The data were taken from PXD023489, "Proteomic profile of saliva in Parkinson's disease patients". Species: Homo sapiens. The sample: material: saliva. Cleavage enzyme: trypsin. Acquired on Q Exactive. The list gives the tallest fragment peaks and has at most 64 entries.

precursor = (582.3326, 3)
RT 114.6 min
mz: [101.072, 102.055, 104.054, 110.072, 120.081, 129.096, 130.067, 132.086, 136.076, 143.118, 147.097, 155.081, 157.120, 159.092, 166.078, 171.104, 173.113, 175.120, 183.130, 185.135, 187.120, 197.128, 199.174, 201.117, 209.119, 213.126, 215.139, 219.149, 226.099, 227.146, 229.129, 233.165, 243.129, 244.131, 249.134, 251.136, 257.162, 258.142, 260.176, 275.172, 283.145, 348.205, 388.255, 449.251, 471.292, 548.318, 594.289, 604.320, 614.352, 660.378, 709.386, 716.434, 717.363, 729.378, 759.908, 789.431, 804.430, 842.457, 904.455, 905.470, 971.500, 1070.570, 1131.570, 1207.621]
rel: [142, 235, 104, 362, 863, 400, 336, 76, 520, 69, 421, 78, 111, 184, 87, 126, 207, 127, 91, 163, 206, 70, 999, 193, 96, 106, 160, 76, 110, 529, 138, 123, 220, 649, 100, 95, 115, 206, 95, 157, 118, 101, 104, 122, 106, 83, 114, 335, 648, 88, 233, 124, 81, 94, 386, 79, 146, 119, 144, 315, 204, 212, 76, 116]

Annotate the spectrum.
  275.17 y2
  388.26 y3
  614.35 y5
  729.38 y6
  842.46 y7
  971.50 y8
  1070.57 y9
  1207.62 y10
  604.32 y10++
  709.39 y12++
  759.91 y13++
  257.16 y2-H2O
  258.14 y2-NH3
  348.21 int PLH
  449.25 int TPLH
  101.07 Imm-Q
  102.06 Imm-E
  110.07 Imm-H

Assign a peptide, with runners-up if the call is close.
- LLTPLHVEIDPEIQK - very high

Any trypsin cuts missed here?
None were missed.